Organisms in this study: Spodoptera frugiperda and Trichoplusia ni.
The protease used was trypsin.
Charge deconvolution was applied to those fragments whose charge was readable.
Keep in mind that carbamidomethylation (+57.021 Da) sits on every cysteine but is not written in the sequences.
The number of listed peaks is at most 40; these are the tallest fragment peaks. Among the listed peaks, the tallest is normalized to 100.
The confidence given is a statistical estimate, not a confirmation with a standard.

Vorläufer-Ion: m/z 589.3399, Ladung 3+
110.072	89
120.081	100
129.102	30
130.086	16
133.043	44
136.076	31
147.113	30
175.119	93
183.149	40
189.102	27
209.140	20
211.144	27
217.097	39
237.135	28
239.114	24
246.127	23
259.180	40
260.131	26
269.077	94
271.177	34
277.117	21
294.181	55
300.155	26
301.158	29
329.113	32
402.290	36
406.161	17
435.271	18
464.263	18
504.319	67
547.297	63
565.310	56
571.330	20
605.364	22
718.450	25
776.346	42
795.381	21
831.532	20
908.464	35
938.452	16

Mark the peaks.
- y1, 147.113
- y2, 294.181
- y4, 504.319
- y5, 605.364
- y6, 718.450
- y7, 831.532
- b2, 237.135
- b4, 464.263
- b5, 565.310
- y1-H2O, 129.102
- y1-NH3, 130.086
- b5-H2O, 547.297
- a2, 209.140
- PL-CO internal, 183.149
- PL internal, 211.144
- imm H, 110.072
- imm F, 120.081
- imm C(cam), 133.043

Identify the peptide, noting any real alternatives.
HVVQTPLCILTPIFK - very strong

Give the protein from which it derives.
Nuclear pore complex protein Nup50 (LOC118263933, A0A9R0EAA1, Spodoptera frugiperda), residues 297 to 311 (shared; other genes: 1).

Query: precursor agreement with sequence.
Calculation gives m/z 589.3393, hence an error of +1.0 ppm.